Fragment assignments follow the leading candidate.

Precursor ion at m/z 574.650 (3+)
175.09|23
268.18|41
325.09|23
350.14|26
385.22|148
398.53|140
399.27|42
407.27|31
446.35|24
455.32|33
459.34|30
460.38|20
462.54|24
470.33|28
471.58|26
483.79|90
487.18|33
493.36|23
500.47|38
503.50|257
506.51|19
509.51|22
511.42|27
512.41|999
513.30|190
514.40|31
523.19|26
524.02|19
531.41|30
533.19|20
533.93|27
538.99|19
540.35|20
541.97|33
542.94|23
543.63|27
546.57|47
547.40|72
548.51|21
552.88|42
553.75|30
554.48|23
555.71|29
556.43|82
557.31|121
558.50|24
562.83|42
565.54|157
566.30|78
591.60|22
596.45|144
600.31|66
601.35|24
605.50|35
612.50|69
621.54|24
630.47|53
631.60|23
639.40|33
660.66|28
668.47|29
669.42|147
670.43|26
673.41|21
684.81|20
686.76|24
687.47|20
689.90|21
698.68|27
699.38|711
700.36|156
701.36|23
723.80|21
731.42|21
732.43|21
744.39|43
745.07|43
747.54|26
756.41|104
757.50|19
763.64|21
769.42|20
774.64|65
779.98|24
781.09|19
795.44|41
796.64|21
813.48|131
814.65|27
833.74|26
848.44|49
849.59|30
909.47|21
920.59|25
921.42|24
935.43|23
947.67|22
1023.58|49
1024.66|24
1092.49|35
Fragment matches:
175.09	y1
385.22	y3
407.27	y8++
483.79	b9++
487.18	b4
503.50	b10-H2O++ or y10-H2O++
512.41	y10++ or b10++
513.30	y4
514.40	y4 isotope
596.45	b12-H2O++
600.31	b5
601.35	b5 isotope
669.42	b13++
699.38	y6 or b6
756.41	y7
757.50	y7 isotope
813.48	y8
814.65	y8 isotope
909.47	b8
Peptide matches:
1) HYADIVPLGGSVQPLR (almost certain)
Chemical formula: C78H124N22O22; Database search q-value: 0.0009; Measured neutral mass: 1720.928 Da

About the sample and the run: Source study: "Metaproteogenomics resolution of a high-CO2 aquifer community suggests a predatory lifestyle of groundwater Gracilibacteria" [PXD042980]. Sample details: organism: groundwater microbial community; material: filtered groundwater biomass; setting: high-CO2 cold-water geyser groundwater; extract: SDS protein extract, in-gel tryptic digest. The protein sample was treated with trypsin for digestion. Spectra were recorded on LTQ Orbitrap Elite using CID fragmentation. MS2 resolution: low (0.5 m/z tolerance).